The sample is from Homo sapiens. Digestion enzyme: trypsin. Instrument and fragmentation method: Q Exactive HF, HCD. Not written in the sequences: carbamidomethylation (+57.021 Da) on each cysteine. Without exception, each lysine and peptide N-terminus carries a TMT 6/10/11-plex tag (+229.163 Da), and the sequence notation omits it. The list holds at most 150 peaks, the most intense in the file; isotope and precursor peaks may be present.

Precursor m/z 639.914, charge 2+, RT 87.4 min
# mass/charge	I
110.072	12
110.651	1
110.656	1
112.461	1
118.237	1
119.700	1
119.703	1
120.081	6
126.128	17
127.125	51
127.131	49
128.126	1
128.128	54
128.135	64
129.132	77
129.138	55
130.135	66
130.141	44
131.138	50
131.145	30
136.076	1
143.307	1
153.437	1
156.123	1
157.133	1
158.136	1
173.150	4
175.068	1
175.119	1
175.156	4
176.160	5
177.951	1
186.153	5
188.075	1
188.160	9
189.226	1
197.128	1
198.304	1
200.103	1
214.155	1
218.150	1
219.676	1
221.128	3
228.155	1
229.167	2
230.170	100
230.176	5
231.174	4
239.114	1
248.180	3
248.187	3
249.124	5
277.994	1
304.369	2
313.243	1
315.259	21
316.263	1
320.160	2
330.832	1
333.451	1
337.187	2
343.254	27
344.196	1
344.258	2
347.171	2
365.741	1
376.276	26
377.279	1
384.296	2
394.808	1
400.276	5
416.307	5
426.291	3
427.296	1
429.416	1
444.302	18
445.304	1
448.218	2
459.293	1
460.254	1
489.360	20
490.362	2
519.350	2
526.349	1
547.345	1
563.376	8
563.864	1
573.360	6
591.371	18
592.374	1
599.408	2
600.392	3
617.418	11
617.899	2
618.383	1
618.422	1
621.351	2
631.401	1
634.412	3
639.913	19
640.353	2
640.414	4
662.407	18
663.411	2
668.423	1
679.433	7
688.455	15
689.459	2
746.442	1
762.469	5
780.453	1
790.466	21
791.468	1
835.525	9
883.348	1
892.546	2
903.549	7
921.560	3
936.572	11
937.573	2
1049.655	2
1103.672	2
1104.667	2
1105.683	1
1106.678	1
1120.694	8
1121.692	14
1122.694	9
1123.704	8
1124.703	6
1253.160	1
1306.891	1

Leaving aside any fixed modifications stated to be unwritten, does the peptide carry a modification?
No, nothing to report.

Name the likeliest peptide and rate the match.
#1 LTFAQLK | 99%

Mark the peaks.
* 230.170 = intact tag
* 129.132 = tag reporter
* 130.135 = tag reporter
* 128.135 = tag reporter
* 129.138 = tag reporter
* 128.128 = tag reporter
* 127.125 = tag reporter
* 131.138 = tag reporter
* 127.131 = tag reporter
* 130.141 = tag reporter
* 131.145 = tag reporter
* 343.254 = b_1
* 376.276 = y_1
* 315.259 = a_1
* 790.466 = b_5
* 489.360 = y_2
* 639.913 = precursor++
* 444.302 = b_2
* 591.371 = b_3
* 662.407 = b_4
* 126.128 = tag reporter
* 688.455 = y_4
* 936.572 = y_6
* 617.418 = y_3
* 835.525 = y_5
* 563.376 = a_3
* 903.549 = b_6
* 573.360 = b_3-H2O
* 120.081 = Imm-F
* 762.469 = a_5
* 416.307 = a_2
* 249.124 = int(TF)
* 231.174 = intact tag isotope
* 640.414 = precursor++ isotope
* 221.128 = int(TF-CO)
* 600.392 = y_3-NH3
* 426.291 = b_2-H2O
* 634.412 = a_4
* 344.258 = b_1 isotope
* 320.160 = int(TFA)
* 663.411 = b_4 isotope
* 448.218 = int(TFAQ)
* 937.573 = y_6 isotope
* 689.459 = y_4 isotope
* 599.408 = y_3-H2O
* 347.171 = int(FAQ)
* 490.362 = y_2 isotope
* 128.126 = tag reporter
* 200.103 = int(AQ)
* 791.468 = b_5 isotope
* 377.279 = y_1 isotope
* 631.401 = precursor-NH3++
* 592.374 = b_3 isotope
* 445.304 = b_2 isotope
* 427.296 = b_2-H2O isotope
* 316.263 = a_1 isotope
* 618.422 = y_3 isotope
* 460.254 = int(FAQL)

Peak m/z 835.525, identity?
mz=835.525; ion=y_5; description=the last 5 residues (FAQLK), charge 1+

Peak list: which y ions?
y1, y2, y3, y4, y5 and y6.

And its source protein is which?
Medium-chain acyl-CoA ligase ACSF2, mitochondrial (ACSF2, Q96CM8), residues 100 to 106.